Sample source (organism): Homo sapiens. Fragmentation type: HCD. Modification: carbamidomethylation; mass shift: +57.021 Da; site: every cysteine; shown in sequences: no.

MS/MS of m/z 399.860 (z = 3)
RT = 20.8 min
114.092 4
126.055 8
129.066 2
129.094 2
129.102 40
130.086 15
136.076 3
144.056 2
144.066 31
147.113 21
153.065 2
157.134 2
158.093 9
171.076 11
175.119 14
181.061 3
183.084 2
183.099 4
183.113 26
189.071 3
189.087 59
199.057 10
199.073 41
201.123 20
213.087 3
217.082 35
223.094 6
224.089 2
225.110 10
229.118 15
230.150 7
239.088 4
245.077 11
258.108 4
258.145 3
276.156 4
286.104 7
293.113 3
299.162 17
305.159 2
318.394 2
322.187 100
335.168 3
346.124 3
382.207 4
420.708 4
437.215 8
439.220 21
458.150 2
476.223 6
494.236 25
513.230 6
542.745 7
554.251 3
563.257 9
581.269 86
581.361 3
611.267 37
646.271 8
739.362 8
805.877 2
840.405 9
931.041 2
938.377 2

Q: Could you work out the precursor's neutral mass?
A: Multiplying (m/z − 1.00728) by 3 gives a neutral mass of 1196.558 Da.

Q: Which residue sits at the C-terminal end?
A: Lysine, K.

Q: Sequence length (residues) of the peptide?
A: It has 10 residues.

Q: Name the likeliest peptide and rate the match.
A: LDETKGDYEK (confidence 0.99)

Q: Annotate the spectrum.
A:
- 129.102: y1-H2O
- 611.267: y5
- 147.113: y1
- 439.220: y3
- 201.123: a2
- 130.086: y1-NH3
- 229.118: b2
- 840.405: y7
- 739.362: y6
- 542.745: y9 2+
- 476.223: y8-H2O 2+
- 276.156: y2
- 420.708: y7 2+
- 258.145: y2-H2O
- 136.076: Imm-Y
- 346.124: int. DET
- 554.251: y4

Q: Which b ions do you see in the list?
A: b2.

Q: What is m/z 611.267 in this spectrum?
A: Peak m/z 611.267 -> y5: the last 5 residues (GDYEK), charge 1+.